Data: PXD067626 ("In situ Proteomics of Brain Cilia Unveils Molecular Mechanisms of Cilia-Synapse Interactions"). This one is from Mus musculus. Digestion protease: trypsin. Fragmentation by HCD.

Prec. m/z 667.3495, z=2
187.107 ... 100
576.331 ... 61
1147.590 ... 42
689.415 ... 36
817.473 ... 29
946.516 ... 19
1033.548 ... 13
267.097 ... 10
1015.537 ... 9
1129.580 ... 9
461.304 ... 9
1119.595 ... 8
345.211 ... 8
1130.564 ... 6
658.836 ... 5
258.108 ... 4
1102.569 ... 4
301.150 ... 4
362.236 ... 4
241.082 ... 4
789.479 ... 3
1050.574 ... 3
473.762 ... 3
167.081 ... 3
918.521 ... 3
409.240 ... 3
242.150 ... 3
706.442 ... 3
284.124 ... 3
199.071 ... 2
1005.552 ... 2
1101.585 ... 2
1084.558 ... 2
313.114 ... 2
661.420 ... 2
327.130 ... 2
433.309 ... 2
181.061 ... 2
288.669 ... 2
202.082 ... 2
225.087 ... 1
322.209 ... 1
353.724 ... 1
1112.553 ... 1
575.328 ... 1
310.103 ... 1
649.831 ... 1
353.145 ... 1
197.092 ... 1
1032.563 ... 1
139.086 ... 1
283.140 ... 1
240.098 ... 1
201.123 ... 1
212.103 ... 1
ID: (tmtpro)-GVDLQESNPA - 0.99
Mods: a TMTpro tag on the N-terminus; Molecular formula: C50[13C]7H93N13[15N]2O21; Cleavages seen: 8 of 9; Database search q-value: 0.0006; Source protein: Ras-related protein Rab-5C (Rab5c, P35278); Position in protein: 199-208; Neutral mass: 1332.684 Da; Specificity: one end was not made by the enzyme
Annotated peaks: y2+ = 187.107, internal SN = 202.082, internal NP = 212.103, internal QE-H2O = 240.098, internal LQ = 242.150, internal QE = 258.108, y3-H2O+ = 283.140, y3-NH3+ = 284.124, y3+ = 301.150, b1+ = 362.236, a2+ = 433.309, b2+ = 461.304, b3+ = 576.331, parent-NH3++ = 658.836, a4+ = 661.420, b4+ = 689.415, a5+ = 789.479, b5+ = 817.473, a6+ = 918.521, b6+ = 946.516, a7+ = 1005.552, b7-H2O+ = 1015.537, b7+ = 1033.548, a8+ = 1119.595, b8-H2O+ = 1129.580, b8-NH3+ = 1130.564, b8+ = 1147.590